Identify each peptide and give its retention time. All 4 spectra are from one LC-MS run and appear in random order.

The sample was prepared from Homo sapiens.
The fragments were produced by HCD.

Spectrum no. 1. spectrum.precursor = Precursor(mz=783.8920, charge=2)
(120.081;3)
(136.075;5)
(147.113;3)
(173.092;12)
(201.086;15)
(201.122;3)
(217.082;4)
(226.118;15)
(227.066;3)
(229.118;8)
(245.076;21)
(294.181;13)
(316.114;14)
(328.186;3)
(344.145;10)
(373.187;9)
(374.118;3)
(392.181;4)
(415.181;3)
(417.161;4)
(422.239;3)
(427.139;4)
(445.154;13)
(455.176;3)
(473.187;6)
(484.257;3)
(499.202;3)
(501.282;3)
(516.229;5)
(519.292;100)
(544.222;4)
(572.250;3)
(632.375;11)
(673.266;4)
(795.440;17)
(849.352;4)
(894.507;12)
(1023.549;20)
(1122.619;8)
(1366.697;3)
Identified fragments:
- y1, 147.113
- y2, 294.181
- y3, 422.239
- y4, 519.292
- y5, 632.375
- y6, 795.440
- y7, 894.507
- y8, 1023.549
- y9, 1122.619
- y11, 1366.697
- b2, 201.086
- b3, 316.114
- b4, 445.154
- b5, 544.222
- b6, 673.266
- y4-18, 501.282
- a2, 173.092
- a4, 417.161
- a5, 516.229
- int. EV-28, 201.122
- int. ED-28, 217.082
- int. PQ, 226.118
- int. ED-18, 227.066
- int. EV, 229.118
- int. ED, 245.076
- int. VEV, 328.186
- int. DEV, 344.145
- int. PQF, 373.187
- int. EDE, 374.118
- int. EVY, 392.181
- int. EDEV, 473.187
- Imm-F, 120.081
- Imm-Y, 136.075
Likeliest peptide: AEDEVEVYIPQFK
Assignment confidence: 90%
tR = 64.9 min

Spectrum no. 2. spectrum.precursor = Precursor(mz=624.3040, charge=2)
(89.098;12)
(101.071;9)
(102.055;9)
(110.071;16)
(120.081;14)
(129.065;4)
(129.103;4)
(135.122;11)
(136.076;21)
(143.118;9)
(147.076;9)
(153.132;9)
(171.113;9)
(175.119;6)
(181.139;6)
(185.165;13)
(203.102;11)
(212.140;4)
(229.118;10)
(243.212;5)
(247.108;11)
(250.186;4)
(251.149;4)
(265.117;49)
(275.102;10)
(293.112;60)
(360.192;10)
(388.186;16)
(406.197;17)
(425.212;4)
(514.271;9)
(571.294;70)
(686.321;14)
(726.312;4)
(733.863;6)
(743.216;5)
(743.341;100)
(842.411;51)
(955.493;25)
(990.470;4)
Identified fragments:
- y1, 175.119
- y4, 514.271
- y5, 571.294
- y6, 686.321
- y7, 743.341
- y8, 842.411
- y9, 955.493
- b2, 293.112
- b3, 406.197
- y7-17, 726.312
- b2-18, 275.102
- b3-18, 388.186
- a1, 102.055
- a2, 265.117
- Imm-Q, 101.071
- Imm-Y, 136.076
Likeliest peptide: EYLVGDGPQNR
Assignment confidence: 99%
tR = 40.5 min

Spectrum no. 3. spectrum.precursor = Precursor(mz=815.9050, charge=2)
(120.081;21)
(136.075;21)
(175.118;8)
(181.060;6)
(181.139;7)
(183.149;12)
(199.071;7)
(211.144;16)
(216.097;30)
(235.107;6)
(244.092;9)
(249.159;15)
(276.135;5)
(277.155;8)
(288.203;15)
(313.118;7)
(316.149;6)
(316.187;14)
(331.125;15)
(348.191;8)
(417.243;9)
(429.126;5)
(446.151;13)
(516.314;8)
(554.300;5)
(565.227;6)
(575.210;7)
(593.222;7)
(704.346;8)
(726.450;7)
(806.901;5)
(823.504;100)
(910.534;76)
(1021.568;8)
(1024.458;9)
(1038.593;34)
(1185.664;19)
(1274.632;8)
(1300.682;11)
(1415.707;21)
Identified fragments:
- y1, 175.118
- y2, 288.203
- y3, 417.243
- y4, 516.314
- y6, 726.450
- y7, 823.504
- y8, 910.534
- y9, 1038.593
- y10, 1185.664
- y11, 1300.682
- y12, 1415.707
- b2, 216.097
- b3, 331.125
- b4, 446.151
- b5, 593.222
- y9-17, 1021.568
- b2-17, 199.071
- b3-18, 313.118
- b4-17, 429.126
- b5-18, 575.210
- a5, 565.227
- precursor-18(2+), 806.901
- int. PI-28, 183.149
- int. PI, 211.144
- int. QD, 244.092
- int. FQ, 276.135
- Imm-F, 120.081
Likeliest peptide: SQDDFQSPPIVELR
Assignment confidence: 99%
tR = 58.8 min

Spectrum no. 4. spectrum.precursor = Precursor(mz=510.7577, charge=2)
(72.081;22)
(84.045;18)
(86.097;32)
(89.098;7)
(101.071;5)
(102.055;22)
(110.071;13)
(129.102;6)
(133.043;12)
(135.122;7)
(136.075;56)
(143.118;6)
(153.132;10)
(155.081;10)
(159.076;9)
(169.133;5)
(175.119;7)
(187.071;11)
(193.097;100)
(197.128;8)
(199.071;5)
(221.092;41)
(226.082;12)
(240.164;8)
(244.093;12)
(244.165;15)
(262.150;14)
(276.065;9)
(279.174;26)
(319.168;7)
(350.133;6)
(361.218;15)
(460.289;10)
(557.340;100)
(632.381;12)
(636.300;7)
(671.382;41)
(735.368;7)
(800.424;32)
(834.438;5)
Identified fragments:
- y1, 175.119
- y2, 262.150
- y3, 361.218
- y4, 460.289
- y5, 557.340
- y5(2+), 279.174
- y6, 671.382
- y7, 800.424
- b2, 221.092
- b3, 350.133
- a2, 193.097
- int. PV-28, 169.133
- int. PV, 197.128
- int. EN-18, 226.082
- int. EN, 244.093
- Imm-V, 72.081
- Imm-E-18, 84.045
- Imm-E, 102.055
- Imm-Y, 136.075
Likeliest peptide: GYENPVVSR
Assignment confidence: 99%
tR = 37.3 min